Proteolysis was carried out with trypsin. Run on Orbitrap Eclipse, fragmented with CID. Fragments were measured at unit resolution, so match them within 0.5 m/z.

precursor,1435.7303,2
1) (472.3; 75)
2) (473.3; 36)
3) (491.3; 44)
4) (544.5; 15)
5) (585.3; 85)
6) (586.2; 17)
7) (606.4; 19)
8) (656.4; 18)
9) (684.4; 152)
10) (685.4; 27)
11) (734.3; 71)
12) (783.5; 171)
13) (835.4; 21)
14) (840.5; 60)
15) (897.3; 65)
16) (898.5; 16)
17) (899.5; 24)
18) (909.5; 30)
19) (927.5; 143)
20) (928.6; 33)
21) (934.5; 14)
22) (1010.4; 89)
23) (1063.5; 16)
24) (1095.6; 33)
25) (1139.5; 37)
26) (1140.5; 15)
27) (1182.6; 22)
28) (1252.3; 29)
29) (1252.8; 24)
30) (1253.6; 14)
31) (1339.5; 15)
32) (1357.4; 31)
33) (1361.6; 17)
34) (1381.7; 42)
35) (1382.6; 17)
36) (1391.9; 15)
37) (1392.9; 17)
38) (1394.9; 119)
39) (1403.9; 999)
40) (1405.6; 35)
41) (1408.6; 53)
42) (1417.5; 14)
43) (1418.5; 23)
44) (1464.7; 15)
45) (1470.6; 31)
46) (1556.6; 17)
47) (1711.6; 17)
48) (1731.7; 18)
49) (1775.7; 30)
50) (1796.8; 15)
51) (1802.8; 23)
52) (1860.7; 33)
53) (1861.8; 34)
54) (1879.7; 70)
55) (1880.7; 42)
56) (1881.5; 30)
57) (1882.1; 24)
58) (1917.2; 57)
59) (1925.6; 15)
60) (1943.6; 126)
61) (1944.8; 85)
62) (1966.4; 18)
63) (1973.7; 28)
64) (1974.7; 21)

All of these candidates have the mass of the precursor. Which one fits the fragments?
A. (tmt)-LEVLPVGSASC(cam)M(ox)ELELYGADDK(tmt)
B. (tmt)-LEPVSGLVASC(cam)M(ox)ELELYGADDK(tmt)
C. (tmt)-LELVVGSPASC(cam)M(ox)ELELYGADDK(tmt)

Answer: C
Matched b and y fragment ions: 16 for A, 15 for B and 21 for C.

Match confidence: confident
Peak assignments:
472.3	b2
491.3	y2
585.3	b3
586.2	b3 iso1
684.4	b4
685.4	b4 iso1
734.3	y5
783.5	b5
840.5	b6
897.3	y6
898.5	y6 iso1
899.5	a7
909.5	b7-H2O
927.5	b7
928.6	b7 iso1
1010.4	y7
1095.6	b9
1139.5	y8
1140.5	y8 iso1
1182.6	b10
1381.7	y10
1382.6	y10 iso1
1775.7	y13